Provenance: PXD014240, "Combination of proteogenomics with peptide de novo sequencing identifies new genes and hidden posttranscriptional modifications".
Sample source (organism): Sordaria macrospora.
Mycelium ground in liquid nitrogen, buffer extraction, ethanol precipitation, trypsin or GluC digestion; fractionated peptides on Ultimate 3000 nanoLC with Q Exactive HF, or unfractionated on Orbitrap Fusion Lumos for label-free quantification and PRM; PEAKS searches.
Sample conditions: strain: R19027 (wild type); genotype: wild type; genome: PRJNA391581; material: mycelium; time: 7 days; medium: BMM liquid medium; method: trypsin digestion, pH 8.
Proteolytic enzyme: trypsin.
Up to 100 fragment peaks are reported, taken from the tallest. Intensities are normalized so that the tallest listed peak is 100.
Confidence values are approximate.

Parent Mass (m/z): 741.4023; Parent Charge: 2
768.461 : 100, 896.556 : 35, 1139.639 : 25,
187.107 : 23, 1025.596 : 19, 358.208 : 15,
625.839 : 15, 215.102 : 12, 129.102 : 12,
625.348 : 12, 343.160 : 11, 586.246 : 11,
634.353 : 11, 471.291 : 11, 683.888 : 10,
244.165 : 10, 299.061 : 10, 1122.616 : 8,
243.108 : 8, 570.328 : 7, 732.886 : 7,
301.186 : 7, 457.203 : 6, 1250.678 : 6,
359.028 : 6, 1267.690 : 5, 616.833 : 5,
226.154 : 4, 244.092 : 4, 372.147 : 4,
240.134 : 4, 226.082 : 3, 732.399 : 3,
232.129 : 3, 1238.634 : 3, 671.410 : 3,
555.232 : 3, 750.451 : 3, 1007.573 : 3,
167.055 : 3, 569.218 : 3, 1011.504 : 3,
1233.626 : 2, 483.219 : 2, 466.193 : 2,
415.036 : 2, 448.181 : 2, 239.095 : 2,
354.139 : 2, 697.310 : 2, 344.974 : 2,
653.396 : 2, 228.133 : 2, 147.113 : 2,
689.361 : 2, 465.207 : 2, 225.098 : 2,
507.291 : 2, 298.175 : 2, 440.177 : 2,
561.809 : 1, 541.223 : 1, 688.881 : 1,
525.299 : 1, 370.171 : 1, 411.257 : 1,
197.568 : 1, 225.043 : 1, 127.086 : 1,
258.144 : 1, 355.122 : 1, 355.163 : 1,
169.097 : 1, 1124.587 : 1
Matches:
1. DVQNEKPTVLGGPK (0.99)
PTMs: none
Molecular formula: C64H108N18O22
Theoretical neutral mass: 1480.7886 Da
Precursor error: +1.0 ppm
Matched intensity: 86%
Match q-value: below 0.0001
Precursor neutral mass: 1480.790 Da
Residues the ladder does not order: T8-V9
Identified fragments:
* 129.102 = y1-H2O
* 147.113 = y1
* 187.107 = a2
* 215.102 = b2
* 226.082 = int NE-H2O
* 226.154 = y2-H2O
* 228.133 = int VQ
* 240.134 = int EK-H2O
* 243.108 = int QN
* 244.092 = int NE
* 244.165 = y2
* 258.144 = int EK
* 298.175 = int PTV
* 301.186 = y3
* 343.160 = b3
* 358.208 = y4
* 411.257 = int PTVL
* 440.177 = b4-NH3
* 457.203 = b4
* 471.291 = y5
* 525.299 = int PTVLGG
* 561.809 = y11-NH3²⁺
* 569.218 = b5-NH3
* 570.328 = y11²⁺
* 586.246 = b5
* 625.348 = y12-H2O²⁺
* 625.839 = y12-NH3²⁺
* 634.353 = y12²⁺
* 653.396 = y7-H2O
* 671.410 = y7
* 683.888 = y13²⁺
* 697.310 = b6-NH3
* 732.399 = precursor-H2O²⁺
* 732.886 = precursor-NH3²⁺
* 750.451 = y8-H2O
* 768.461 = y8
* 896.556 = y9
* 1011.504 = b9
* 1025.596 = y10
* 1122.616 = y11-NH3
* 1124.587 = b10
* 1139.639 = y11
* 1238.634 = b12
* 1250.678 = y12-NH3
* 1267.690 = y12